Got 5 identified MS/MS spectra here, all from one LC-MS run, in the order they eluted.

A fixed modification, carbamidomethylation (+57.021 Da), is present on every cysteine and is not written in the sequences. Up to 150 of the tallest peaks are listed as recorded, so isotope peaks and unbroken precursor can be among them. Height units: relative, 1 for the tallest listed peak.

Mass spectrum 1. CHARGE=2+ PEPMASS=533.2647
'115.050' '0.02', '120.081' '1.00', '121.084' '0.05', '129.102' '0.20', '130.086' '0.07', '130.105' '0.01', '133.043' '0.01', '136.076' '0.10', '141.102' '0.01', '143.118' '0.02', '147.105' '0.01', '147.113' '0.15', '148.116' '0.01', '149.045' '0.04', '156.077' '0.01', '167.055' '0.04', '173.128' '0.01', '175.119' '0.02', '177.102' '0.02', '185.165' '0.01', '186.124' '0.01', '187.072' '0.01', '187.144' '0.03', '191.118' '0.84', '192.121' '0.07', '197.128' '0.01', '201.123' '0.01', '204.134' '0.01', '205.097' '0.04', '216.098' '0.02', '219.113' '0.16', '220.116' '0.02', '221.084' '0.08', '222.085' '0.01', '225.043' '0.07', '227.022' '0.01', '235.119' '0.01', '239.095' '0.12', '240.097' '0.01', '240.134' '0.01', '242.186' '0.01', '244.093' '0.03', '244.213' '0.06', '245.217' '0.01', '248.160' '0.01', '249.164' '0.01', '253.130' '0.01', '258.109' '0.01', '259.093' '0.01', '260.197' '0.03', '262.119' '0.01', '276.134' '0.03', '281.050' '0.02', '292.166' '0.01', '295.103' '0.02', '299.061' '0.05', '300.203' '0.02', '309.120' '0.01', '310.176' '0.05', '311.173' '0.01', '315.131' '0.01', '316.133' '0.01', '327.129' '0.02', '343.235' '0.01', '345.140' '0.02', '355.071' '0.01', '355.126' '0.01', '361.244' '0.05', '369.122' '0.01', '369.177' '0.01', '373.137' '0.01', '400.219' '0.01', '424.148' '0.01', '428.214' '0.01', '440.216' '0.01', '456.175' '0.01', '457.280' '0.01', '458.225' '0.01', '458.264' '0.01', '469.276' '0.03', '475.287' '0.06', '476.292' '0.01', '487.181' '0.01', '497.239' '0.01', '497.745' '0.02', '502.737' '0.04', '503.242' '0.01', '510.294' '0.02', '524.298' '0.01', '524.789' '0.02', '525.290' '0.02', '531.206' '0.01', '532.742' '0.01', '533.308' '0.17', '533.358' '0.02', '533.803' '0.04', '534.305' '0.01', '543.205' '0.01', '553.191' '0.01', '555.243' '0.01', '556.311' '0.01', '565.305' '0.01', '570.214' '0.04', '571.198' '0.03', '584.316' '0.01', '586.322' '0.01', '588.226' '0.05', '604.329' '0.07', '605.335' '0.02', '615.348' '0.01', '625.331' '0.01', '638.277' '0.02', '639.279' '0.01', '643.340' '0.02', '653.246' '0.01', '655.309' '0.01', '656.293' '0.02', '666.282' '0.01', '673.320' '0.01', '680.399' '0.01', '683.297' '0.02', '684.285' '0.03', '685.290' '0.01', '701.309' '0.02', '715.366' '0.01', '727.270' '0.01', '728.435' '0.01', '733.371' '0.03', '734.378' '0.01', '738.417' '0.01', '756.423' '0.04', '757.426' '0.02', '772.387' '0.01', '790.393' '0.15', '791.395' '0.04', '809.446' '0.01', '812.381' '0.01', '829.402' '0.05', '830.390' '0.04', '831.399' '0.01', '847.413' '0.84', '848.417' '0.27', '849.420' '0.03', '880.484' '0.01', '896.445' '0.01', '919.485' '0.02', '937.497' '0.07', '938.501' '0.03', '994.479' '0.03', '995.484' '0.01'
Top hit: AFGGEENTLK
Confidence: firm, 99%
Fragment ions:
* 115.050 = internal-GG
* 120.081 = immonium F
* 121.084 = immonium F 13C
* 129.102 = y1-H2O
* 130.086 = y1-NH3
* 130.105 = y1-H2O 13C
* 147.113 = y1
* 148.116 = y1 13C
* 177.102 = internal-FG-CO
* 187.072 = internal-GE
* 191.118 = a2
* 192.121 = a2 13C
* 205.097 = internal-FG
* 216.098 = internal-NT
* 219.113 = b2
* 220.116 = b2 13C
* 242.186 = y2-H2O
* 244.093 = internal-EN
* 259.093 = internal-EE
* 260.197 = y2
* 262.119 = internal-FGG
* 276.134 = b3
* 327.129 = internal-ENT-H2O
* 343.235 = y3-H2O
* 345.140 = internal-ENT
* 355.126 = internal-EEN-H2O
* 361.244 = y3
* 373.137 = internal-EEN
* 457.280 = y4-H2O
* 458.225 = internal-ENTL
* 458.264 = y4-NH3
* 475.287 = y4
* 476.292 = y4 13C
* 497.745 = y9^2+
* 586.322 = y5-H2O
* 604.329 = y5
* 605.335 = y5 13C
* 715.366 = y6-H2O
* 733.371 = y6
* 734.378 = y6 13C
* 772.387 = y7-H2O
* 790.393 = y7
* 791.395 = y7 13C
* 829.402 = y8-H2O
* 830.390 = y8-NH3
* 831.399 = y8-NH3 13C
* 847.413 = y8
* 848.417 = y8 13C
* 849.420 = y8 13C2
* 994.479 = y9
* 995.484 = y9 13C
Likely interfering peptide: KGAEGISIYK (2+, m/z 533.30): b2 186.124, y2 310.176, y4 510.294, b6 556.311, b7 643.340, y6 680.399, b8 756.423, b9 919.485, y9 937.497

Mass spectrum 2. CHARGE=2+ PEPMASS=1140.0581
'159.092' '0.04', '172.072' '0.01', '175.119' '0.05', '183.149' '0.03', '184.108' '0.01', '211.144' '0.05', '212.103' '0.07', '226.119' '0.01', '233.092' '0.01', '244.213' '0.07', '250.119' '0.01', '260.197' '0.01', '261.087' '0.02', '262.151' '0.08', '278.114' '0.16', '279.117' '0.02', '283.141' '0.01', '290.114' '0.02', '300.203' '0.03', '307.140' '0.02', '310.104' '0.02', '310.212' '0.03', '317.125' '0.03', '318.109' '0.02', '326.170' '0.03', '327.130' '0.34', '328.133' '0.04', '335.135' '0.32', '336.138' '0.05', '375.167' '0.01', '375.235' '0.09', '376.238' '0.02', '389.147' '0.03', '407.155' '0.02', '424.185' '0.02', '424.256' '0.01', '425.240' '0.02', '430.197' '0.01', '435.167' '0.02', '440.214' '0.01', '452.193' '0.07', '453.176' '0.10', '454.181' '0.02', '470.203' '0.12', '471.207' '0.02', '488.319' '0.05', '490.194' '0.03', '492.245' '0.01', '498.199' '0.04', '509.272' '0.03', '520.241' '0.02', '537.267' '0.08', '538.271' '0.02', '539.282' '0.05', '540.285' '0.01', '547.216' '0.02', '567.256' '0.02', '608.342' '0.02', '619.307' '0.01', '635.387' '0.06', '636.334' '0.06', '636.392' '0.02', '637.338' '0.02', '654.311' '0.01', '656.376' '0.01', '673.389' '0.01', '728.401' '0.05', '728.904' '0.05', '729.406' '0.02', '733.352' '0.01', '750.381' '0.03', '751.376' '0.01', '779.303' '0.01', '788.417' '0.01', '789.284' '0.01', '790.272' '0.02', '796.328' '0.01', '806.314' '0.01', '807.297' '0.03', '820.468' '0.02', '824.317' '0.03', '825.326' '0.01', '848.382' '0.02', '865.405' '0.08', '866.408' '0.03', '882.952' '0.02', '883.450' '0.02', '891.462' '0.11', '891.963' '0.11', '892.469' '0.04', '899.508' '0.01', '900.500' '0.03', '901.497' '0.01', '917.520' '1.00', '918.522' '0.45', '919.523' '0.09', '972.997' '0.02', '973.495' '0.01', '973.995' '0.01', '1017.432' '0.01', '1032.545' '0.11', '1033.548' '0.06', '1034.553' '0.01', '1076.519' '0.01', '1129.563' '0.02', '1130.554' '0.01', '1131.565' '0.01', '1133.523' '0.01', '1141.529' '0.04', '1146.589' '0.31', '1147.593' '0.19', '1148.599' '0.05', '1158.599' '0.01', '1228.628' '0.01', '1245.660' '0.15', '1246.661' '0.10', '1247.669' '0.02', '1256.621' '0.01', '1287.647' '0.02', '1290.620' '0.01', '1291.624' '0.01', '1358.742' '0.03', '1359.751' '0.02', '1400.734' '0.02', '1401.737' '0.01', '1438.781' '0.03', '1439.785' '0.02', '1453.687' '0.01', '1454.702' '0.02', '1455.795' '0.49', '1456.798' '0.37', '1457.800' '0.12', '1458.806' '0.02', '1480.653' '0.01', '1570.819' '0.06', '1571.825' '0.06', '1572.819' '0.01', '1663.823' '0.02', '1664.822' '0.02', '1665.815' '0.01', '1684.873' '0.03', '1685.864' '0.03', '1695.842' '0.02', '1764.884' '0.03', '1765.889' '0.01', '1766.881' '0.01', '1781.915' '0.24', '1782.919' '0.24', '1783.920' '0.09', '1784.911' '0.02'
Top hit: YNGYPNDPLVNDPGQFILSR
Confidence: firm, 99%
Fragment ions:
* 172.072 = internal-NG
* 175.119 = y1
* 183.149 = internal-PL-CO
* 184.108 = internal-PN-CO
* 211.144 = internal-PL
* 212.103 = internal-PN
* 250.119 = a2
* 261.087 = b2-NH3
* 262.151 = y2
* 278.114 = b2
* 279.117 = b2 13C
* 283.141 = internal-PGQ
* 307.140 = a3
* 310.212 = internal-PLV
* 317.125 = b3-H2O
* 318.109 = b3-NH3
* 326.170 = internal-DPL
* 327.130 = internal-PND
* 328.133 = internal-PND 13C
* 335.135 = b3
* 336.138 = b3 13C
* 375.167 = internal-YPN
* 375.235 = y3
* 376.238 = y3 13C
* 424.185 = internal-PNDP
* 424.256 = internal-PLVN
* 425.240 = internal-DPLV
* 440.214 = internal-NDPL
* 470.203 = a4
* 471.207 = a4 13C
* 488.319 = y4
* 490.194 = internal-YPND
* 498.199 = b4
* 537.267 = internal-PNDPL
* 538.271 = internal-PNDPL 13C
* 539.282 = internal-PLVND
* 540.285 = internal-PLVND 13C
* 635.387 = y5
* 636.334 = internal-PNDPLV
* 636.392 = y5 13C
* 637.338 = internal-PNDPLV 13C
* 656.376 = internal-PGQFIL
* 728.401 = y13^2+
* 728.904 = y13^2+ 13C
* 729.406 = y13^2+ 13C2
* 796.328 = a7
* 806.314 = b7-H2O
* 807.297 = b7-NH3
* 820.468 = y7
* 824.317 = b7
* 825.326 = b7 13C
* 882.952 = y16-NH3^2+
* 883.450 = y16-NH3^2+ 13C
* 891.462 = y16^2+
* 891.963 = y16^2+ 13C
* 892.469 = y16^2+ 13C2
* 899.508 = y8-H2O
* 900.500 = y8-NH3
* 901.497 = y8-NH3 13C
* 917.520 = y8
* 918.522 = y8 13C
* 919.523 = y8 13C2
* 972.997 = y17^2+
* 973.495 = y17^2+ 13C
* 973.995 = y17^2+ 13C2
* 1017.432 = b9-NH3
* 1032.545 = y9
* 1033.548 = y9 13C
* 1034.553 = y9 13C2
* 1129.563 = y10-NH3
* 1133.523 = b10
* 1146.589 = y10
* 1147.593 = y10 13C
* 1148.599 = y10 13C2
* 1228.628 = y11-NH3
* 1245.660 = y11
* 1246.661 = y11 13C
* 1247.669 = y11 13C2
* 1358.742 = y12
* 1359.751 = y12 13C
* 1438.781 = y13-NH3
* 1439.785 = y13-NH3 13C
* 1455.795 = y13
* 1456.798 = y13 13C
* 1457.800 = y13 13C2
* 1458.806 = y13 13C3
* 1570.819 = y14
* 1571.825 = y14 13C
* 1572.819 = y14 13C2
* 1684.873 = y15
* 1685.864 = y15 13C
* 1764.884 = y16-NH3
* 1765.889 = y16-NH3 13C
* 1766.881 = y16-NH3 13C2
* 1781.915 = y16
* 1782.919 = y16 13C
* 1783.920 = y16 13C2
* 1784.911 = y16 13C3

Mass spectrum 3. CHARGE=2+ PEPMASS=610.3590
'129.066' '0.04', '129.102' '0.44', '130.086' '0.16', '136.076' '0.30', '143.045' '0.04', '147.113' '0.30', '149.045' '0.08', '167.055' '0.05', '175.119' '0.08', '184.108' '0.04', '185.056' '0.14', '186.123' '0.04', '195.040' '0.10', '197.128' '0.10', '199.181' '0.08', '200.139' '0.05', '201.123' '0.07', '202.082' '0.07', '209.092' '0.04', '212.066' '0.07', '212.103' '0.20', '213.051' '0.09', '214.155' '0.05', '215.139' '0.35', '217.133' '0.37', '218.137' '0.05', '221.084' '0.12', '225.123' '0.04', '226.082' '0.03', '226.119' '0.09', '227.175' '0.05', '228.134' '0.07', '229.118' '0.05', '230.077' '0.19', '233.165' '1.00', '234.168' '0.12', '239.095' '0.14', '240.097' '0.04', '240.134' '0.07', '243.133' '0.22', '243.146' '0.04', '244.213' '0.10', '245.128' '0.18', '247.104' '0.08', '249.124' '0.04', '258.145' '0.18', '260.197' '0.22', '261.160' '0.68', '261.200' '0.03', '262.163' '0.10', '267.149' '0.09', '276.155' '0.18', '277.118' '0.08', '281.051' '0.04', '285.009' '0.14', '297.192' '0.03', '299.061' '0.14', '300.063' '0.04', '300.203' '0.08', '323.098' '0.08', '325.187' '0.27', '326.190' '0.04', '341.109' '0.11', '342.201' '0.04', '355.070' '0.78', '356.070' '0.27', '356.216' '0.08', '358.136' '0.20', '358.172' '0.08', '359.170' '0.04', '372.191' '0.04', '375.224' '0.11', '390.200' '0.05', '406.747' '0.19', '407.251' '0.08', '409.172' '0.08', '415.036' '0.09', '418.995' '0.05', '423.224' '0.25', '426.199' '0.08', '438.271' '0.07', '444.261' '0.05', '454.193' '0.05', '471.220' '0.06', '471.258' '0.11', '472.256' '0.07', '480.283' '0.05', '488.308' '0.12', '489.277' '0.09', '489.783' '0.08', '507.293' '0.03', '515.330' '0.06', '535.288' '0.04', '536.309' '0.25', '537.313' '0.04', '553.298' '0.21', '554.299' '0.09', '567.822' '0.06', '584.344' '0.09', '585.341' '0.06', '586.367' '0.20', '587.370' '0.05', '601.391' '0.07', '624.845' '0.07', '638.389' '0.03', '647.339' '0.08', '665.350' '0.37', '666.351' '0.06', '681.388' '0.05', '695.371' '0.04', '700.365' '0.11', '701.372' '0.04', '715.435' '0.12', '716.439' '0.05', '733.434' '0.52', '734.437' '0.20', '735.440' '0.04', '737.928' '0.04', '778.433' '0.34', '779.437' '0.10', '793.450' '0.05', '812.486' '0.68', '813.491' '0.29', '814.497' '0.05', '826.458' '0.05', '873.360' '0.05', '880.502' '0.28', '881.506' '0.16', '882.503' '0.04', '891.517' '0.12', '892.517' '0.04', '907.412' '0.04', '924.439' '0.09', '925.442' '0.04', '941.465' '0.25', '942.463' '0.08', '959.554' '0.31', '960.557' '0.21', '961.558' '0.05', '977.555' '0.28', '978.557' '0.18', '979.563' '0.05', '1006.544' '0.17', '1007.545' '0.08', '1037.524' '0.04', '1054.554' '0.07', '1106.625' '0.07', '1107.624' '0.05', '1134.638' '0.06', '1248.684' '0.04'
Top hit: IFFPNIIDLK
Confidence: firm, 99%
Fragment ions:
* 129.102 = y1-H2O
* 130.086 = y1-NH3
* 147.113 = y1
* 233.165 = a2
* 234.168 = a2 13C
* 243.146 = b2-H2O
* 260.197 = y2
* 261.160 = b2
* 261.200 = y2 13C
* 262.163 = b2 13C
* 325.187 = internal-PNI
* 326.190 = internal-PNI 13C
* 342.201 = internal-IID
* 359.170 = internal-FPN
* 375.224 = y3
* 406.747 = y7^2+
* 407.251 = y7^2+ 13C
* 438.271 = internal-PNII
* 472.256 = internal-FPNI
* 480.283 = y8^2+
* 488.308 = y4
* 553.298 = internal-PNIID
* 554.299 = internal-PNIID 13C
* 601.391 = y5
* 715.435 = y6
* 716.439 = y6 13C
* 812.486 = y7
* 813.491 = y7 13C
* 814.497 = y7 13C2
* 959.554 = y8
* 960.557 = y8 13C
* 961.558 = y8 13C2
* 1106.625 = y9
* 1107.624 = y9 13C
Likely interfering peptide: DNQLLNKDILELFEK (3+, m/z 611.33): b2 230.077, y2 276.155, b3 358.136, y3 423.224, b4 471.220, y4 536.309, y5 665.350, y6 778.433, y7 891.517, b8 941.465, y8 1006.544, b9 1054.554, y9 1134.638, y10 1248.684

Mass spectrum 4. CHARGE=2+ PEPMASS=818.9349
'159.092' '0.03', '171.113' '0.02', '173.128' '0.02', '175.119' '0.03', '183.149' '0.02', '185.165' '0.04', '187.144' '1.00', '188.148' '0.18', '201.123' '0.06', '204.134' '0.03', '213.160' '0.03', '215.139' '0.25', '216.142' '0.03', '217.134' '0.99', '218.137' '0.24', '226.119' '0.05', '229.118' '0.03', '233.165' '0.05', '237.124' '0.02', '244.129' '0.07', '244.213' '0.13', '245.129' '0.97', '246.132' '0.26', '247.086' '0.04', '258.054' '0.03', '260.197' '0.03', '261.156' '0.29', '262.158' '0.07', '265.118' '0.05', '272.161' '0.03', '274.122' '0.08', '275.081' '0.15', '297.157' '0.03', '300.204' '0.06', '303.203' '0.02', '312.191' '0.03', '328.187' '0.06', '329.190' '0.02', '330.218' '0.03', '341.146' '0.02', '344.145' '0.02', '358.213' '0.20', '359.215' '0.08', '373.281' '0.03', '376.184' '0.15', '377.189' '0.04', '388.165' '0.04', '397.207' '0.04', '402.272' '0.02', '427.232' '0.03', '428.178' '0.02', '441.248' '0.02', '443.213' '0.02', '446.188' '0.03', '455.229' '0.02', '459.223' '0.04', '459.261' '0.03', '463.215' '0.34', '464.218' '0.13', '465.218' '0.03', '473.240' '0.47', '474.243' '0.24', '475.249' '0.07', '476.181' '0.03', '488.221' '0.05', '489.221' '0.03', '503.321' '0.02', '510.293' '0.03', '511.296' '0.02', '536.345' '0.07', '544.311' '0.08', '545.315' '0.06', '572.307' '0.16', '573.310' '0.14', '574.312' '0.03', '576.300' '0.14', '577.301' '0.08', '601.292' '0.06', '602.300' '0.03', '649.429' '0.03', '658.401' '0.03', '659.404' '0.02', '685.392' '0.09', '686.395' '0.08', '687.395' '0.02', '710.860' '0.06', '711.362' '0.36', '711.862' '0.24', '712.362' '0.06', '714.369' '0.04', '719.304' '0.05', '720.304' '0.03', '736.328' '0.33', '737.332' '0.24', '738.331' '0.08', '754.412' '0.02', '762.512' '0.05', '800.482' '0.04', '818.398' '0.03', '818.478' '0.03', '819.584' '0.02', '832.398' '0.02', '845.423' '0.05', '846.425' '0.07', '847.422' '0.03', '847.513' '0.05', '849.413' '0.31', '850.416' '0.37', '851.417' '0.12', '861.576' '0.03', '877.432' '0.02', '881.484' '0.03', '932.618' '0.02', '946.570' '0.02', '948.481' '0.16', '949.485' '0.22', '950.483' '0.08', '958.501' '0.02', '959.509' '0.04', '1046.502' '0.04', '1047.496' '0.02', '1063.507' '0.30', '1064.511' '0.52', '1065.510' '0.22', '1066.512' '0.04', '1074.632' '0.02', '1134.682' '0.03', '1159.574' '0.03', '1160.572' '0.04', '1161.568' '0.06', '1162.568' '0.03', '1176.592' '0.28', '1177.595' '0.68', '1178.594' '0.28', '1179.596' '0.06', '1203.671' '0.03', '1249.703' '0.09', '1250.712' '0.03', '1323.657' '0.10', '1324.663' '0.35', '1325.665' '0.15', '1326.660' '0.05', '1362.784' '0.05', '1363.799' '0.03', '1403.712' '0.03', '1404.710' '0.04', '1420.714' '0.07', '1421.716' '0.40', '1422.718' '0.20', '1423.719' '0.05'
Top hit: NCLDSDAVLIYLLK
Confidence: good, 90%
Fragment ions:
* 247.086 = a2
* 258.054 = b2-NH3
* 260.197 = y2
* 275.081 = b2
* 373.281 = y3
* 388.165 = b3
* 536.345 = y4
* 649.429 = y5
* 762.512 = y6
* 861.576 = y7
* 932.618 = y8
* 1134.682 = y10
* 1249.703 = y11
* 1250.712 = y11 13C
* 1362.784 = y12
* 1363.799 = y12 13C

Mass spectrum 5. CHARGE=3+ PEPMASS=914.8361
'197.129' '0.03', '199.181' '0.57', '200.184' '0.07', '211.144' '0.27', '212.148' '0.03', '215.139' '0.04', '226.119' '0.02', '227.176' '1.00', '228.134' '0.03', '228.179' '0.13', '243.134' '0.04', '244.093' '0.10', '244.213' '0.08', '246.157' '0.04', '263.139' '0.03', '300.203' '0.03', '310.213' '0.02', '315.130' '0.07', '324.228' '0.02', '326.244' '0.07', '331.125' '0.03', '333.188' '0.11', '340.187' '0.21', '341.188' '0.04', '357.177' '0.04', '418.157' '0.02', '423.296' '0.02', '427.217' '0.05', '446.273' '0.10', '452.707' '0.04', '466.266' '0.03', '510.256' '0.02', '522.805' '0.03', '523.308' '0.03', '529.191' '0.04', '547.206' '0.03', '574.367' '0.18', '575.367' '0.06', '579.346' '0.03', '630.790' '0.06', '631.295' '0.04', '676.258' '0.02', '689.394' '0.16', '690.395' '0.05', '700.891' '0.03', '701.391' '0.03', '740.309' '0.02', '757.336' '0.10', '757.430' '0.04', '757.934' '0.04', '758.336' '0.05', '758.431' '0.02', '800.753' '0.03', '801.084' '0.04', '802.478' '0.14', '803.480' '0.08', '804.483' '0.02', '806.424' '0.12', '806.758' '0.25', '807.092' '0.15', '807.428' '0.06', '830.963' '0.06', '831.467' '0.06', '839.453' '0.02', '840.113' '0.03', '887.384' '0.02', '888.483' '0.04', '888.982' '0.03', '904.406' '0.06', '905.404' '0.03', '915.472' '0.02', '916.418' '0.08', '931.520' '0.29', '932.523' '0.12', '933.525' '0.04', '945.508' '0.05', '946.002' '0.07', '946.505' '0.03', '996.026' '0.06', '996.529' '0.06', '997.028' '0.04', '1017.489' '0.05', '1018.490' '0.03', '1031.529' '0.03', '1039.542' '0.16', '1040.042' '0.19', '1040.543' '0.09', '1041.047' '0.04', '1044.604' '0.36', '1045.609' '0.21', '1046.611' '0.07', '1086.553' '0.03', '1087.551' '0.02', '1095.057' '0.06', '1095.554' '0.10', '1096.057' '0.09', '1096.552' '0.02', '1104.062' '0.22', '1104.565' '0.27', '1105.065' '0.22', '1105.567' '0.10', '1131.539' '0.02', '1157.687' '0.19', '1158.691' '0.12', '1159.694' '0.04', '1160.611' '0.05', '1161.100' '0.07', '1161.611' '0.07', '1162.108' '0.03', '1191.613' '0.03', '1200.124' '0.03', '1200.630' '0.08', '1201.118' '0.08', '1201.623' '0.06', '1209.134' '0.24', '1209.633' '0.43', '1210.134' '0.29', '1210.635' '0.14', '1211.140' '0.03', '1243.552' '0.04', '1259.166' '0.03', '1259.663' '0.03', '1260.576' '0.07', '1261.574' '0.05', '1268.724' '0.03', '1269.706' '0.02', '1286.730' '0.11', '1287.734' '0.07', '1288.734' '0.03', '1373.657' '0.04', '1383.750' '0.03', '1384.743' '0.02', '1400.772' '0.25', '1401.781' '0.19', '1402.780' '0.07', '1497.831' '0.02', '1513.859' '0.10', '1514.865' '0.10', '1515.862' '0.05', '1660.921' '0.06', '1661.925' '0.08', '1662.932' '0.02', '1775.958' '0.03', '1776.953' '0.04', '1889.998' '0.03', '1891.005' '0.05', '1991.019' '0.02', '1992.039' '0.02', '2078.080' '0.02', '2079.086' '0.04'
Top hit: LLVPIESTNDFLNEIIELDKLSAR
Confidence: firm, 99%
Fragment ions:
* 197.129 = internal-VP
* 199.181 = a2
* 200.184 = a2 13C
* 211.144 = internal-PI
* 212.148 = internal-PI 13C
* 215.139 = internal-IE-CO
* 227.176 = b2
* 228.134 = internal-LN
* 228.179 = b2 13C
* 243.134 = internal-IE
* 244.093 = internal-NE
* 246.157 = y2
* 310.213 = internal-LVP
* 326.244 = b3
* 331.125 = internal-TND
* 333.188 = y3
* 340.187 = internal-PIE
* 341.188 = internal-PIE 13C
* 357.177 = internal-LNE
* 418.157 = internal-STND
* 423.296 = b4
* 427.217 = internal-PIES
* 446.273 = y4
* 466.266 = y8^2+
* 522.805 = y9^2+
* 523.308 = y9^2+ 13C
* 574.367 = y5
* 575.367 = y5 13C
* 579.346 = y10^2+
* 689.394 = y6
* 690.395 = y6 13C
* 700.891 = y12^2+
* 701.391 = y12^2+ 13C
* 757.430 = y13^2+
* 757.934 = y13^2+ 13C
* 758.431 = y13^2+ 13C2
* 802.478 = y7
* 803.480 = y7 13C
* 804.483 = y7 13C2
* 806.424 = y21^3+
* 806.758 = y21^3+ 13C
* 807.092 = y21^3+ 13C2
* 807.428 = y21^3+ 13C3
* 830.963 = y14^2+
* 831.467 = y14^2+ 13C
* 888.483 = y15^2+
* 888.982 = y15^2+ 13C
* 931.520 = y8
* 932.523 = y8 13C
* 933.525 = y8 13C2
* 945.508 = y16^2+
* 946.002 = y16^2+ 13C
* 946.505 = y16^2+ 13C2
* 996.026 = y17^2+
* 996.529 = y17^2+ 13C
* 997.028 = y17^2+ 13C2
* 1039.542 = y18^2+
* 1040.042 = y18^2+ 13C
* 1040.543 = y18^2+ 13C2
* 1041.047 = y18^2+ 13C3
* 1044.604 = y9
* 1045.609 = y9 13C
* 1046.611 = y9 13C2
* 1095.057 = y19-H2O^2+
* 1095.554 = y19-NH3^2+
* 1096.057 = y19-NH3^2+ 13C
* 1096.552 = y19-NH3^2+ 13C2
* 1104.062 = y19^2+
* 1104.565 = y19^2+ 13C
* 1105.065 = y19^2+ 13C2
* 1105.567 = y19^2+ 13C3
* 1157.687 = y10
* 1158.691 = y10 13C
* 1159.694 = y10 13C2
* 1160.611 = y20^2+
* 1200.124 = y21-H2O^2+
* 1200.630 = y21-H2O^2+ 13C
* 1209.134 = y21^2+
* 1209.633 = y21^2+ 13C
* 1210.134 = y21^2+ 13C2
* 1210.635 = y21^2+ 13C3
* 1268.724 = y11-H2O
* 1269.706 = y11-NH3
* 1286.730 = y11
* 1287.734 = y11 13C
* 1288.734 = y11 13C2
* 1383.750 = y12-NH3
* 1384.743 = y12-NH3 13C
* 1400.772 = y12
* 1401.781 = y12 13C
* 1402.780 = y12 13C2
* 1513.859 = y13
* 1514.865 = y13 13C
* 1515.862 = y13 13C2
* 1660.921 = y14
* 1661.925 = y14 13C
* 1662.932 = y14 13C2
* 1775.958 = y15
* 1776.953 = y15 13C
* 1889.998 = y16
* 1891.005 = y16 13C
* 2078.080 = y18
* 2079.086 = y18 13C

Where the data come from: Sample origin: Entamoeba histolytica HM-1:IMSS. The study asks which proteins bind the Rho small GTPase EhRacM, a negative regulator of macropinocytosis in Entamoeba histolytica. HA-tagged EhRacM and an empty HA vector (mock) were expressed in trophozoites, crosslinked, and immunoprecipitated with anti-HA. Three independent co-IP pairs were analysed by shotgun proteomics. Recorded for this sample: strain: HM-1:IMSS; material: trophozoites; genotype: empty vector (pEhEx-HA mock); treatment: DSP crosslinking; medium: BIS medium; extract: anti-HA co-immunoprecipitation eluate. Cleaved with trypsin. The mass spectrometer used for acquisition was Orbitrap Fusion Lumos.